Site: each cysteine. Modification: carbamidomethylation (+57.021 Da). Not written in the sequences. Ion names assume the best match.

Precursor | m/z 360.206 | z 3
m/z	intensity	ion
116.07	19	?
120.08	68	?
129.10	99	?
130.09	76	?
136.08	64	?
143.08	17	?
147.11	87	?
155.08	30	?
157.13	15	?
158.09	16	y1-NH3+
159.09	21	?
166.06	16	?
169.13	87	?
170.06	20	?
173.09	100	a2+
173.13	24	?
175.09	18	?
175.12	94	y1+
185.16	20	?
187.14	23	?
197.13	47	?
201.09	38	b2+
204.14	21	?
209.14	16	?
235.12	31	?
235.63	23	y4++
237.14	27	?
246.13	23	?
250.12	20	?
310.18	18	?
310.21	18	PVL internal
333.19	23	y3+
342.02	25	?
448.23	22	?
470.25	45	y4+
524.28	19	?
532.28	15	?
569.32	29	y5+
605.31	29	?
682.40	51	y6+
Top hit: AEPVLVHGTR - secure
Mods: none
Monoisotopic mass: 1077.5931 Da
Explained intensity: 30%
Bonds covered: 6 of 9
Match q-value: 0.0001
Protein's organism: Bombyx mori
Measured neutral mass: 1077.596 Da

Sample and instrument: The sample originates from Bombyx mori. Recorded for this sample: material: whole animal; time: egg, freshly laid (white); stage: egg. enzyme=trypsin. Fragmentation: HCD; instrument: Orbitrap Exploris 480.